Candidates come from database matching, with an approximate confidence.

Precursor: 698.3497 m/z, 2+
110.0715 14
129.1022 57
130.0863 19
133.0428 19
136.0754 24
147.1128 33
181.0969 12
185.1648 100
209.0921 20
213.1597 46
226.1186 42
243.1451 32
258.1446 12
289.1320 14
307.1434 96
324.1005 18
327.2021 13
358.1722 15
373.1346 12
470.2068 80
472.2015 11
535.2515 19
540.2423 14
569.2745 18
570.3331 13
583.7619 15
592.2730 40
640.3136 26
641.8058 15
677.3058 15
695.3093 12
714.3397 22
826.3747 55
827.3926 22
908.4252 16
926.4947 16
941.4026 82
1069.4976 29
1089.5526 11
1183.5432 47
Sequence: LVNKDGEAVYC[+57.0215]K (99%)
Molecular formula: C60H98N16O20S
Calculated monoisotopic mass: 1394.6864 Da
Mass error: -1.1 ppm
Explained intensity: 81%
Bond coverage: 10 of 11
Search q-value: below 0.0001
Stretches of unproven order: G6-E7
Annotated peaks:
m/z 147.11: y1+
m/z 307.14: y2+
m/z 470.21: y3+
m/z 569.27: y4+
m/z 640.31: y5+
m/z 826.37: y7+
m/z 941.40: y8+
m/z 1069.50: y9+
m/z 535.25: y9++
m/z 1183.54: y10+
m/z 592.27: y10++
m/z 641.81: y11++
m/z 213.16: b2+
m/z 327.20: b3+
m/z 926.49: b9+
m/z 1089.55: b10+
m/z 129.10: y1-H2O+
m/z 130.09: y1-NH3+
m/z 289.13: y2-H2O+
m/z 583.76: y10-NH3++
m/z 185.16: a2+
m/z 243.15: internal-NK
m/z 324.10: internal-YC[+57.0215]
m/z 358.17: internal-NKD
m/z 373.13: internal-DGEA
m/z 133.04: immonium C(cam)
m/z 136.08: immonium Y

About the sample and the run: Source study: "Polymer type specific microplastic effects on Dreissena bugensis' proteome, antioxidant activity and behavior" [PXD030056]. The sample was prepared from Dreissena rostriformis bugensis. Conditions of this sample: material: digestive gland. Proteolysis: trypsin. Data were collected on Q Exactive HF-X.